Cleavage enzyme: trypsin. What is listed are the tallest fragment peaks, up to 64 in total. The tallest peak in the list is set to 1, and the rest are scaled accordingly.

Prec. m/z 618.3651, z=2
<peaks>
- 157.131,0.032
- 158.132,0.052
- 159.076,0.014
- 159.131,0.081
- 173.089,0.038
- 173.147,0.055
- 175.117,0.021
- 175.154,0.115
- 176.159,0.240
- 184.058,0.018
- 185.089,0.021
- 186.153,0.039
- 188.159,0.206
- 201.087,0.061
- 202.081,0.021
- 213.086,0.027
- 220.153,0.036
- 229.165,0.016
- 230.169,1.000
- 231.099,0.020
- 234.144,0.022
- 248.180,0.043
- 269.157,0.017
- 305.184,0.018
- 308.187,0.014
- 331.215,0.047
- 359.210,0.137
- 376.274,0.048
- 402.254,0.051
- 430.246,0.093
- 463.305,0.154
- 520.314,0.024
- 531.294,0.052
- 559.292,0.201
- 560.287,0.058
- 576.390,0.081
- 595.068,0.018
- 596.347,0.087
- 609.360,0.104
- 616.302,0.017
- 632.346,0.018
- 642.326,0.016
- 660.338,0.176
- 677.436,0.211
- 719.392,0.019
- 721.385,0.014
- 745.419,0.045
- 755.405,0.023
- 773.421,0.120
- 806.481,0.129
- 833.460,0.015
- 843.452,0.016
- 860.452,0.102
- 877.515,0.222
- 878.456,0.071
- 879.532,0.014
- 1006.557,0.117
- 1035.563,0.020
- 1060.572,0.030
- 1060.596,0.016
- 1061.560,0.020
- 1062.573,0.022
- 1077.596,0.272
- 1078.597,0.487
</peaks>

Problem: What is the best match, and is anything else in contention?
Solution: [TMT6plex]-EAETLSK[TMT6plex]
Confidence in the match: 99%

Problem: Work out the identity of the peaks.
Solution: 230.169 cleaved tag | 331.215 a1 | 359.210 b1 | 376.274 y1 | 402.254 a2 | 430.246 b2 | 463.305 y2 | 531.294 a3 | 559.292 b3 | 576.390 y3 | 609.360 parent-H2O(2+) | 632.346 a4 | 642.326 b4-H2O | 660.338 b4 | 677.436 y4 | 755.405 b5-H2O | 773.421 b5 | 806.481 y5 | 860.452 b6 | 877.515 y6